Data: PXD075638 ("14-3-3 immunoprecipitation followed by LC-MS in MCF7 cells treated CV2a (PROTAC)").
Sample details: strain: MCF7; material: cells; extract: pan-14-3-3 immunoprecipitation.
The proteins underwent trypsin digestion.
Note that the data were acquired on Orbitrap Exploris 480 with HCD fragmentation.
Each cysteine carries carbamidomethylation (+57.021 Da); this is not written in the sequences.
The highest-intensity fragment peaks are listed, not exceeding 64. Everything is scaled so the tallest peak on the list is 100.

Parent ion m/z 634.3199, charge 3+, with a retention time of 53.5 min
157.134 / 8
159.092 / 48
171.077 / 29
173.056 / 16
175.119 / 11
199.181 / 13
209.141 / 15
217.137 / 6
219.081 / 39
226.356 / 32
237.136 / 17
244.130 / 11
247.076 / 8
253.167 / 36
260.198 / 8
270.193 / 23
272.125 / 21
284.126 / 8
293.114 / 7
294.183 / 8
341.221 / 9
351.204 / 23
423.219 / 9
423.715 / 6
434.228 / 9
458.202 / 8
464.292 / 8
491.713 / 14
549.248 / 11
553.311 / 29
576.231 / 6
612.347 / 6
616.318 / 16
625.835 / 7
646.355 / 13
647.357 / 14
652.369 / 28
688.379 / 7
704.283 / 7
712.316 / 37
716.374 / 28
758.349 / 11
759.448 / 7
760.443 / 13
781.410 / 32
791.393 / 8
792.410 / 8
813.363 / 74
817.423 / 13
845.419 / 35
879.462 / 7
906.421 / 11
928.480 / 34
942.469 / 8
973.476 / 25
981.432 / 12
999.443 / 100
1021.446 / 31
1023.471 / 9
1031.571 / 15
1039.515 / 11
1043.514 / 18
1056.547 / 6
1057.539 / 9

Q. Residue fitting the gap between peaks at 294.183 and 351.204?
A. The gap amounts to 57.021; the matching residue is glycine (G) at residue mass 57.021.

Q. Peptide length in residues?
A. It has 16 residues.

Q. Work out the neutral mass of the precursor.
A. Applying (m/z − 1.00728) × 3 yields 1899.938 Da.

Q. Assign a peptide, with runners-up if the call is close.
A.
1. IRPGEYEQFESTIGFK - 99%

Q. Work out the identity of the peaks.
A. {"y2": 294.18, "y3": 351.20, "y4": 464.29, "y6": 652.37, "y7": 781.41, "y8": 928.48, "y9": 1056.55, "b2": 270.19, "b5": 553.31, "b6": 716.37, "b7": 845.42, "b7^2": 423.22, "b8": 973.48, "y9-NH3": 1039.52, "b2-NH3": 253.17, "b3-H2O^2": 175.12, "a6": 688.38, "a7": 817.42, "internal PGE": 284.13, "internal PGEYE": 576.23}

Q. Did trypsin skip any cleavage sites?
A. The peptide contains none.

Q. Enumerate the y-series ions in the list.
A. y2, y3, y4, y6, y7, y8 and y9.

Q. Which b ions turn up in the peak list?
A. b2, b5, b6, b7 and b8.

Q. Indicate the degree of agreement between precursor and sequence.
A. The error is +0.6 ppm, given a calculated m/z of 634.3195.